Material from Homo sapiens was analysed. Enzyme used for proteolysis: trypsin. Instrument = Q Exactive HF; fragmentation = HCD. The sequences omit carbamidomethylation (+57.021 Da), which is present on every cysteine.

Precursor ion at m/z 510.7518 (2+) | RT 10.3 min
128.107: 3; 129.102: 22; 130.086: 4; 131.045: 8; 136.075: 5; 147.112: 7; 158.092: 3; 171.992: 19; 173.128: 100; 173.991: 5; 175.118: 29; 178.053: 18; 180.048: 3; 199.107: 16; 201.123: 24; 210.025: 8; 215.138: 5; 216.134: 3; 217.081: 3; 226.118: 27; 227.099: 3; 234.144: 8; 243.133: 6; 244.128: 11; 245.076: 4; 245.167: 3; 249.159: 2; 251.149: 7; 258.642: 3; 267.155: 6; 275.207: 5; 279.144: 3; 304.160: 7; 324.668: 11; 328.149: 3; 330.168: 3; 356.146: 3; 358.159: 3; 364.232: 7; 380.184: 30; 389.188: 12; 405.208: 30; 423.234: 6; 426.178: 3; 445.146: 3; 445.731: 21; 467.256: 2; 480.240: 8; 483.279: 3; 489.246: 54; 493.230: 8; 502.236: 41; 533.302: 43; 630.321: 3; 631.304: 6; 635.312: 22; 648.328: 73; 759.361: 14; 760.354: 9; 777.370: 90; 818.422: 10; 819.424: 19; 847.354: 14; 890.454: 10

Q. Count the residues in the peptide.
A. The peptide is 8 residues long.

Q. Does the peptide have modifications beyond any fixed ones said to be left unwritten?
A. Reportable modification: yes; carbamylation on the N-terminus.

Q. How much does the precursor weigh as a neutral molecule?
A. The calculation (m/z − 1.00728) × 2 returns 1019.489 Da.

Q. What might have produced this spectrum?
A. [Carbamyl]-SLEDKTER
Estimated confidence: 0.90

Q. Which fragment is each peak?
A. [(131.045, "b1"), (158.092, "y1-17"), (175.118, "y1"), (215.138, "internal-LE-28"), (216.134, "a2"), (217.081, "internal-ED-28"), (226.118, "b2-18"), (243.133, "internal-LE"), (244.128, "b2"), (245.076, "internal-ED"), (258.642, "y4-17^2"), (267.155, "y4^2"), (304.160, "y2"), (324.668, "y5^2"), (358.159, "internal-LED"), (380.184, "y6-18^2"), (389.188, "y6^2"), (405.208, "y3"), (445.731, "y7^2"), (502.236, "prec-17^2"), (533.302, "y4"), (630.321, "y5-18"), (631.304, "y5-17"), (648.328, "y5"), (759.361, "y6-18"), (777.370, "y6"), (890.454, "y7")]

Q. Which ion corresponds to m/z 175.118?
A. The signal at m/z 175.118 is annotated y1: the last residue (R), charge 1+.

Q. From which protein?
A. Prothrombin (F2, P00734), residues 346 to 353.

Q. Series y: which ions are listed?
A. y1, y2, y3, y4, y5, y6 and y7.